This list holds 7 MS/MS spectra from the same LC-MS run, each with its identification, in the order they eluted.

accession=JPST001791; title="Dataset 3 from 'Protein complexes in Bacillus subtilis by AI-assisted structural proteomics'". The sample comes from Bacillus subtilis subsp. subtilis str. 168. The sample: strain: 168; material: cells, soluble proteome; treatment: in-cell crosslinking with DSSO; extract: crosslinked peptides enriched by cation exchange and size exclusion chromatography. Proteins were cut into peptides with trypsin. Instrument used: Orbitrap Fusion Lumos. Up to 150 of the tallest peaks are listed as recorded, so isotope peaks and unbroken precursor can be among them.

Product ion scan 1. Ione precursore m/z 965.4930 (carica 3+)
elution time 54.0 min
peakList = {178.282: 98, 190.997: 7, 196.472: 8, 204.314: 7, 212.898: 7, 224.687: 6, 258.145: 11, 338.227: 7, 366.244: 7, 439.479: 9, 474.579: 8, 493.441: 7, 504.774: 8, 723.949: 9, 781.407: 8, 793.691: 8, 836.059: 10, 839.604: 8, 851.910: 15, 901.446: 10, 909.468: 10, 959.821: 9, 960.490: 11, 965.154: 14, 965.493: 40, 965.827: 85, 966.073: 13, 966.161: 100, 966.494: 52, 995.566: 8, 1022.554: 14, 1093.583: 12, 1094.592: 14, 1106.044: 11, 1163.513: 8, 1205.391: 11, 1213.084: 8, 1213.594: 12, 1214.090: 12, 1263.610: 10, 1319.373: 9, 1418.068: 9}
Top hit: IGSLVSQC[+71.0371]M[+15.9949]KEPVQDVAIQYEGTIAK, probability 90%
Fragment ions: p+++ M+2 at 966.161; p+++ M+1 at 965.827; p+++ M+3 at 966.494; p+++ at 965.493; b15++ at 851.910; y10 M+1 at 1094.592; y9 at 1022.554; y21++ M+2 at 1214.090; y10 at 1093.583; y21++ M+1 at 1213.594; b3 at 258.145; b16++ at 901.446; b11 at 1263.610; y8 at 909.468; p-NH3+++ at 959.821; y7 at 781.407; y21++ at 1213.084

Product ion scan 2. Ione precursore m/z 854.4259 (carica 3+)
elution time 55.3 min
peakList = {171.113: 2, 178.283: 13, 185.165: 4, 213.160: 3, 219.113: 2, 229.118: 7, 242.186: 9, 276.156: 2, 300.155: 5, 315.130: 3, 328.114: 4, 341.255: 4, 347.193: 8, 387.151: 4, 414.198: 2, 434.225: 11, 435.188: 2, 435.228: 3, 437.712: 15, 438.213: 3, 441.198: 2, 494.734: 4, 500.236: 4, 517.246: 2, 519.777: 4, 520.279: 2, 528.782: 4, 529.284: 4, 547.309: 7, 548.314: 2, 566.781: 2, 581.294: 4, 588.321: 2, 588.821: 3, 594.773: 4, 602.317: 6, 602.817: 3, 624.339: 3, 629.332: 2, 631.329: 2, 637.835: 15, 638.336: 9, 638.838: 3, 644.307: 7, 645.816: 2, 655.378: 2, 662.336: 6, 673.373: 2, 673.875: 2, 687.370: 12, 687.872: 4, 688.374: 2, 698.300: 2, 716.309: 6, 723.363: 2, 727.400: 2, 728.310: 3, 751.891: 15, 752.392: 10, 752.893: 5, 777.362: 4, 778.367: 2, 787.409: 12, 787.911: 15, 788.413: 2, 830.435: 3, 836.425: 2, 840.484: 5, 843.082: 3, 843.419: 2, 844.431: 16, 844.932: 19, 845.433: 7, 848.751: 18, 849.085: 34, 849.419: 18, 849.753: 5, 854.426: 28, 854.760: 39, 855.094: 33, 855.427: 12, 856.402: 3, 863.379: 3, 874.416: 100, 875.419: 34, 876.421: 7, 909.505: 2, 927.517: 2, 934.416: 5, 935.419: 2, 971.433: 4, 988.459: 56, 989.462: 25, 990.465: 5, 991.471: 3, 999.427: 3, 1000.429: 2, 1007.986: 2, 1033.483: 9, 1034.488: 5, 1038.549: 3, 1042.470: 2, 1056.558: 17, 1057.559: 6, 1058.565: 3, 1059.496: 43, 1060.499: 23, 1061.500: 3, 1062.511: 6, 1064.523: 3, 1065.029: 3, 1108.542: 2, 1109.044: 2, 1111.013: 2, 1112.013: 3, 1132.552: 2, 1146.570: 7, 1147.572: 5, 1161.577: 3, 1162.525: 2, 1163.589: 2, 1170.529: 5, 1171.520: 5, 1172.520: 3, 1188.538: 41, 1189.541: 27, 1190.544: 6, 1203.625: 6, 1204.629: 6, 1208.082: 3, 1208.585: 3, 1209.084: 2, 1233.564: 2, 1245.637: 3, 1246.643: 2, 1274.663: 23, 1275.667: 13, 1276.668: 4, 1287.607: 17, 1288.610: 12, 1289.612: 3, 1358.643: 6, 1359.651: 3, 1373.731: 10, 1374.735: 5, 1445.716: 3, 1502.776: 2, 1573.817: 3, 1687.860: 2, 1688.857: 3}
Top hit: VLKPSSDLSEFAVEANPDDLSAEK, probability 99%
Precursor mass error: +0.6 ppm; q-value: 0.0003
Fragment ions: y8 at 874.416; y9 at 988.459; y10 at 1059.496; y11 at 1188.538; p+++ M+1 at 854.760; y8 M+1 at 875.419; p-NH3+++ M+1 at 849.085; p+++ M+2 at 855.094; p+++ at 854.426; y11 M+1 at 1189.541; y9 M+1 at 989.462; b12 at 1274.663; y10 M+1 at 1060.499; b16++ M+1 at 844.932; p-NH3+++ M+2 at 849.419; p-NH3+++ at 848.751; y12 at 1287.607; b10 at 1056.558; b16++ at 844.431; b14++ at 751.891; b15++ M+1 at 787.911; y8++ at 437.712; b12++ at 637.835; b12 M+1 at 1275.667; y12 M+1 at 1288.610; b15++ at 787.409; p+++ M+3 at 855.427; b13++ at 687.370; y4 at 434.225; b14++ M+1 at 752.392; b13 at 1373.731; int LK at 242.186; b12++ M+1 at 638.336; y3 at 347.193; y12++ at 644.307; y5 at 547.309; b16++ M+2 at 845.433; int DL at 229.118; y8 M+2 at 876.421; b11++ at 602.317; b11 at 1203.625; y13 at 1358.643; y11 M+2 at 1190.544; b10 M+1 at 1057.559; y6 at 662.336; b11 M+1 at 1204.629; b8 at 840.484; b13 M+1 at 1374.735; y11-NH3 at 1171.520; int AVE at 300.155; p-NH3+++ M+3 at 849.753; b14++ M+2 at 752.893; y9 M+2 at 990.465; y11-H2O at 1170.529; b3 at 341.255; y9-NH3 at 971.433; b13++ M+1 at 687.872; a2 at 185.165; y11++ at 594.773; b12 M+2 at 1276.668; y7 at 777.362; b10++ at 528.782; int PSSDL at 500.236; int PSSD at 387.151; int PDD at 328.114; b10-H2O++ at 519.777; y9++ at 494.734; b10++ M+1 at 529.284; b2 at 213.160; y10 M+2 at 1061.500; y8++ M+1 at 438.213; b11++ M+1 at 602.817; b16 M+1 at 1688.857; y12 M+2 at 1289.612; y13 M+1 at 1359.651; b10-H2O at 1038.549; b20++ M+1 at 1065.029; y9 M+3 at 991.471; y4 M+1 at 435.228; y8-H2O at 856.402; b23++ M+1 at 1208.585; b12++ M+2 at 638.838; b23++ at 1208.082; b20++ at 1064.523; int EAN at 315.130; y11-NH3 M+1 at 1172.520; b15 at 1573.817; b10 M+2 at 1058.565; b13++ M+2 at 688.374; b23++ M+2 at 1209.084; b9-H2O at 909.505; b16 at 1687.860; y21++ at 1111.013; b9 at 927.517; y7 M+1 at 778.367; b10-H2O++ M+1 at 520.279; b14 at 1502.776; int AV at 171.113; int VEAN at 414.198; b7 at 727.400; y5 M+1 at 548.314; b15++ M+2 at 788.413; y2 at 276.156; int FA at 219.113; y10-NH3 at 1042.470; int PDDL at 441.198; b19++ at 1007.986; int SEFA at 435.188

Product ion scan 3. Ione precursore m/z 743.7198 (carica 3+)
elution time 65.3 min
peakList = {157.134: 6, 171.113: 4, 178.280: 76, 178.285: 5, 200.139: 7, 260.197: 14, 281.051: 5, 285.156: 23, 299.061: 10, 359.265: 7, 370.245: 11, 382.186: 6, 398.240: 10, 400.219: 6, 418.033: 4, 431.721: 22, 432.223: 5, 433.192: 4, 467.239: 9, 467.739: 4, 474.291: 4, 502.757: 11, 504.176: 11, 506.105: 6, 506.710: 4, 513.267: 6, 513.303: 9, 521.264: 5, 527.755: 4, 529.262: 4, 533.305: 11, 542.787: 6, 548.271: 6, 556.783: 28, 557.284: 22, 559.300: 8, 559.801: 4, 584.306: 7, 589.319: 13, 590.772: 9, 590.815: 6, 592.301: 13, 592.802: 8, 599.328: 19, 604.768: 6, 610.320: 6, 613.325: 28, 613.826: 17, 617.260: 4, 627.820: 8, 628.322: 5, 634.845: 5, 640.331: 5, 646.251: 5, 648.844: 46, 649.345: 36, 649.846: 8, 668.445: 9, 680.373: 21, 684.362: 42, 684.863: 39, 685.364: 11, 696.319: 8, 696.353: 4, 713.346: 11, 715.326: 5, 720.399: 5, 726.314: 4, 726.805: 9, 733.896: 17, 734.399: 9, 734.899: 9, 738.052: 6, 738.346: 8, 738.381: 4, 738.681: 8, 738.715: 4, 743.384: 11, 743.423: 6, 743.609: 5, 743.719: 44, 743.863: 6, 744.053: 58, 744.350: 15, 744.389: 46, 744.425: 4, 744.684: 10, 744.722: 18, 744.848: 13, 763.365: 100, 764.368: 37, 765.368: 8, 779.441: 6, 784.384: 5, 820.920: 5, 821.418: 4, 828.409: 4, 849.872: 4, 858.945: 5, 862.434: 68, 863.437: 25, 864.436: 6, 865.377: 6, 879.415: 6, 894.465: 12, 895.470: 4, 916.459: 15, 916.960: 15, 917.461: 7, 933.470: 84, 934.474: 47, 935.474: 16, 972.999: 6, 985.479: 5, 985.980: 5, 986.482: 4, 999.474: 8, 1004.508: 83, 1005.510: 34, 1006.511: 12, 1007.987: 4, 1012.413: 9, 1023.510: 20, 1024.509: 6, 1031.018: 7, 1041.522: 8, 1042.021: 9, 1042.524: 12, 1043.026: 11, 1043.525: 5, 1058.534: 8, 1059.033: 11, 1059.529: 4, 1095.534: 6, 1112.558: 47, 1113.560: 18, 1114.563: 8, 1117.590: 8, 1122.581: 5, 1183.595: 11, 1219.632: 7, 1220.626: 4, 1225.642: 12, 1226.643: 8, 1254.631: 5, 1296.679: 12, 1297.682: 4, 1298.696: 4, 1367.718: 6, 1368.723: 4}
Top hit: LGNLDAEKAEAIAAVC[+71.0371]DDVLK, probability 90%
Fragment ions: y6 at 763.365; y8 at 933.470; y9 at 1004.508; y7 at 862.434; p+++ M+1 at 744.053; b11 at 1112.558; y8 M+1 at 934.474; b13++ at 648.844; p+++ M+2 at 744.389; p+++ at 743.719; b14++ at 684.362; b14++ M+1 at 684.863; y6 M+1 at 764.368; b13++ M+1 at 649.345; y9 M+1 at 1005.510; b11++ at 556.783; b12++ at 613.325; y7 M+1 at 863.437; b3 at 285.156; y7++ at 431.721; b11++ M+1 at 557.284; b10-H2O at 1023.510; b11 M+1 at 1113.560; p+++ M+3 at 744.722; b12++ M+1 at 613.826; b15++ at 733.896; y8 M+2 at 935.474; y17++ M+1 at 916.960; y17++ at 916.459; y2 at 260.197; y5 at 589.319; b9-H2O at 894.465; b12 at 1225.642; y9 M+2 at 1006.511; b13 at 1296.679; b14++ M+2 at 685.364; int VC[+71.0371]DD at 504.176; b7 at 713.346; y9++ at 502.757; a4 at 370.245; y20++ M+1 at 1059.033; b4 at 398.240; y8++ at 467.239; b15++ M+2 at 734.899; b15++ M+1 at 734.399; y10 at 1117.590; b13++ M+2 at 649.846; y10++ at 559.300; b11 M+2 at 1114.563; b7-NH3 at 696.319; y6 M+2 at 765.368; y20++ at 1058.534; b10 at 1041.522; b12 M+1 at 1226.643; y3 at 359.265; int KA at 200.139; b6 at 584.306; y17++ M+2 at 917.461; y6++ at 382.186; b5 at 513.267; int AEKA at 400.219; y18++ at 972.999; y7 M+2 at 864.436; b14 at 1367.718; b11-NH3 at 1095.534; b11-NH3++ at 548.271; b10-H2O M+1 at 1024.509; b16++ at 820.920; b19++ at 985.479; b19++ M+1 at 985.980; b10++ at 521.264; b13-NH3++ at 640.331; y7++ M+1 at 432.223; y16++ at 858.945; y20++ M+2 at 1059.529; b2 at 171.113; y4 at 474.291; b16++ M+1 at 821.418; y10++ M+1 at 559.801; b9-H2O M+1 at 895.470; b13 M+1 at 1297.682; b13 M+2 at 1298.696; y8++ M+1 at 467.739; b19++ M+2 at 986.482; b14 M+1 at 1368.723

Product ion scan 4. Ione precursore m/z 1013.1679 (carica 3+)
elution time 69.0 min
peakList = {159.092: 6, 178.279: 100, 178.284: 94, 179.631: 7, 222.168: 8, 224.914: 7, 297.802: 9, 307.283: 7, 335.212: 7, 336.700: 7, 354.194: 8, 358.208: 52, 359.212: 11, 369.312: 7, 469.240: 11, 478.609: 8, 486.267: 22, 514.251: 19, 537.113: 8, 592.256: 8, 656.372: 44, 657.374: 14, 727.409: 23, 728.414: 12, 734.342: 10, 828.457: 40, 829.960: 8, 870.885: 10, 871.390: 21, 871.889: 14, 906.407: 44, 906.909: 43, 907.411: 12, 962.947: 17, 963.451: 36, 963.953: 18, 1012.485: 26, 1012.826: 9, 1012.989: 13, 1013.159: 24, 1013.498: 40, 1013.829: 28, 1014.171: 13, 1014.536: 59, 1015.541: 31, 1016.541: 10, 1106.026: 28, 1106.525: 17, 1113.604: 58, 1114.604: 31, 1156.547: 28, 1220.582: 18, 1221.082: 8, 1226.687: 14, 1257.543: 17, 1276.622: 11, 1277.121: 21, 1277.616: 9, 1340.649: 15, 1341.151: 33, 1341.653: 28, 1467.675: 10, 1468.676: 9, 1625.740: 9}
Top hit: VEEGVVYNHDDPISADAIVWTAGIQPNK, probability 90%
Precursor mass error: -0.3 ppm; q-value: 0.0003
Fragment ions: y10 at 1113.604; y3 at 358.208; b17++ at 906.407; y6 at 656.372; b17++ M+1 at 906.909; y8 at 828.457; b18++ M+1 at 963.451; b25++ M+1 at 1341.151; y10 M+1 at 1114.604; b25++ M+2 at 1341.653; y7 at 727.409; y4 at 486.267; b24++ M+1 at 1277.121; b16++ M+1 at 871.390; b5 at 514.251; b18++ M+2 at 963.953; b11 at 1257.543; b18++ at 962.947; b25++ at 1340.649; y6 M+1 at 657.374; b16++ M+2 at 871.889; y11 at 1226.687; y7 M+1 at 728.414; b17++ M+2 at 907.411; y3 M+1 at 359.212; y4-NH3 at 469.240; b24++ at 1276.622; b13 at 1467.675; b13++ at 734.342; b16++ at 870.885; b15 at 1625.740; b13 M+1 at 1468.676; b24++ M+2 at 1277.616; immonium W at 159.092

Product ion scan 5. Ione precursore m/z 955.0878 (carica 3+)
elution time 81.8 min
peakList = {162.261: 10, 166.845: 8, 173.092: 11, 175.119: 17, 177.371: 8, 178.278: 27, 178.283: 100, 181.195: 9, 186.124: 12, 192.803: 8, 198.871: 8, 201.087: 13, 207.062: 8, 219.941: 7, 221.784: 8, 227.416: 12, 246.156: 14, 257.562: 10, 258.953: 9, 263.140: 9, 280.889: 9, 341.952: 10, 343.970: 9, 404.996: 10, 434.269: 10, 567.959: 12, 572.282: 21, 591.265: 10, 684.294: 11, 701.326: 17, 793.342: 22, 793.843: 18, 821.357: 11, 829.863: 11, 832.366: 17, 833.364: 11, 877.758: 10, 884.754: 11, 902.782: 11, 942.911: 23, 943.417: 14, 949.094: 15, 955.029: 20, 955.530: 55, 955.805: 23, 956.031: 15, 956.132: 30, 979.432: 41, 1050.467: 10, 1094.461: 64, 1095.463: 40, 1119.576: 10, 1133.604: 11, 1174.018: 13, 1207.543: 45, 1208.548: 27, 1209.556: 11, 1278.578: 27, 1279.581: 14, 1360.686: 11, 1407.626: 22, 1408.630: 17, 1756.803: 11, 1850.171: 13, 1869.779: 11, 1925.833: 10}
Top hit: EAGKPWNEADADTAEAIDFMEYYAR, probability 90%
Precursor mass error: -0.9 ppm; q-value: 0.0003
Fragment ions: y8 at 1094.461; y9 at 1207.543; y7 at 979.432; y8 M+1 at 1095.463; y10 at 1278.578; y9 M+1 at 1208.548; b18++ at 942.911; y11 at 1407.626; b15++ at 793.342; y4 at 572.282; b15++ M+1 at 793.843; y6 at 832.366; y11 M+1 at 1408.630; y5 at 701.326; y1 at 175.119; y10 M+1 at 1279.581; y2 at 246.156; b18++ M+1 at 943.417; b2 at 201.087; int GK at 186.124; a2 at 173.092; y5-NH3 at 684.294; y9 M+2 at 1209.556; y6 M+1 at 833.364

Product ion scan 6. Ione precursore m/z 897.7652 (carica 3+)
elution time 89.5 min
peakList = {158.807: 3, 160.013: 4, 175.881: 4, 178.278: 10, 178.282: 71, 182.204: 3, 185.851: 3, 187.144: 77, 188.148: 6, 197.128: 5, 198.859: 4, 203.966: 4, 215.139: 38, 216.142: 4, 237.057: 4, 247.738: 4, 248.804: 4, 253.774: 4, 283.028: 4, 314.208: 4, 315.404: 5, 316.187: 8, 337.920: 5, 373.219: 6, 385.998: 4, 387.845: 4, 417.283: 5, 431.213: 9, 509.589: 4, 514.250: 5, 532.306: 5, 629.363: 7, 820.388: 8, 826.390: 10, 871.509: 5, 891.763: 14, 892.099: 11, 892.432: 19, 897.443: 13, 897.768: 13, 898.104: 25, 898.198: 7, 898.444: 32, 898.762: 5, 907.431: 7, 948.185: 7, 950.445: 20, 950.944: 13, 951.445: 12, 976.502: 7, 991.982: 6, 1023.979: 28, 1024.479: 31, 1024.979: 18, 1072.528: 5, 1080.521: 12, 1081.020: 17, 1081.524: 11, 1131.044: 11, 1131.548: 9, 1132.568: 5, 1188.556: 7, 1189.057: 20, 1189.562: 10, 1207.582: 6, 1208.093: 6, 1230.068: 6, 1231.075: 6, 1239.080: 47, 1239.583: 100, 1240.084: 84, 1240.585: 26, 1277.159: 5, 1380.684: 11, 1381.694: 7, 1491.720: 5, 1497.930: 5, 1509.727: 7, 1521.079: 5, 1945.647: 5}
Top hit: TITDTLFSTAMETFM[Oxidation]LENPDAAKK, probability 99%
Precursor mass error: -3.0 ppm; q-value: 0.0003
Fragment ions: y22++ M+1 at 1239.583; y22++ M+2 at 1240.084; a2 at 187.144; y22++ at 1239.080; b2 at 215.139; p+++ M+2 at 898.444; y18++ M+1 at 1024.479; y18++ at 1023.979; y22++ M+3 at 1240.585; p+++ M+1 at 898.104; y17++ at 950.445; p-H2O+++ M+2 at 892.432; y18++ M+2 at 1024.979; y19++ M+1 at 1081.020; p-H2O+++ at 891.763; p+++ at 897.768; y17++ M+1 at 950.944; y19++ at 1080.521; y17++ M+2 at 951.445; y20++ at 1131.044; p-H2O+++ M+1 at 892.099; y19++ M+2 at 1081.524; y12 at 1380.684; y22+++ at 826.390; y20++ M+1 at 1131.548; b4 at 431.213; b3 at 316.187; y21++ at 1188.556; y13 at 1509.727; y6 at 629.363; y12 M+1 at 1381.694; y22-H2O++ at 1230.068; y18-CH4SO++ at 991.982; a2 M+1 at 188.148; y13-H2O at 1491.720; y4 at 417.283; y10 at 1132.568; b5-H2O at 514.250; y5 at 532.306; b2-H2O at 197.128; b2 M+1 at 216.142

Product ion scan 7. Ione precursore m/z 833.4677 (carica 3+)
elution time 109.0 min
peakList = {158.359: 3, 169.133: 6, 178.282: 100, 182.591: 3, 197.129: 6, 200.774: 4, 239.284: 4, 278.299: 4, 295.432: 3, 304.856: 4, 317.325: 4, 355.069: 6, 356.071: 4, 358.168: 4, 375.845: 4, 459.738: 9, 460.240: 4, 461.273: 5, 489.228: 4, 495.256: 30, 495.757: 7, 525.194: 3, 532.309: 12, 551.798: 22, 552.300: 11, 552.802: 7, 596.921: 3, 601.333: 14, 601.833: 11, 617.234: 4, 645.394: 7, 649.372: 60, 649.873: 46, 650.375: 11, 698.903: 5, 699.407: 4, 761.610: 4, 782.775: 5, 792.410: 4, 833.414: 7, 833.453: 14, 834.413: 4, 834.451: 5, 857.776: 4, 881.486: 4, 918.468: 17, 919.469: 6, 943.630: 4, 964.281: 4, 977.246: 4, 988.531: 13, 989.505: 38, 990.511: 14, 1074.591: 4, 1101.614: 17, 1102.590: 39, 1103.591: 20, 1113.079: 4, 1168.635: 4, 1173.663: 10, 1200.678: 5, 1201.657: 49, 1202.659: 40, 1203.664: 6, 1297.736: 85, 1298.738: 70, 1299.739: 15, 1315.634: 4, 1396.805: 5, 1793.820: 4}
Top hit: RFSIEGLDALVPVLDDIIAQSVK, probability 90%
Precursor mass error: +0.8 ppm; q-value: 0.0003
Fragment ions: y12 at 1297.736; y12 M+1 at 1298.738; y12++ at 649.372; b11 at 1201.657; y12++ M+1 at 649.873; b11 M+1 at 1202.659; b10 at 1102.590; b9 at 989.505; b9++ at 495.256; b10++ at 551.798; b10 M+1 at 1103.591; y10 at 1101.614; b8 at 918.468; y12 M+2 at 1299.739; b11++ at 601.333; b9 M+1 at 990.511; y9 at 988.531; y5 at 532.309; b11++ M+1 at 601.833; b10++ M+1 at 552.300; y12++ M+2 at 650.375; a11 at 1173.663; b8++ at 459.738; b10++ M+2 at 552.802; b9++ M+1 at 495.757; y6 at 645.394; int VP-CO at 169.133; int VP at 197.129; b8 M+1 at 919.469; b11 M+2 at 1203.664; y4 at 461.273; y11 at 1200.678; y13 at 1396.805; y13++ at 698.903; y13++ M+1 at 699.407; b20-H2O++ at 1074.591; b8++ M+1 at 460.240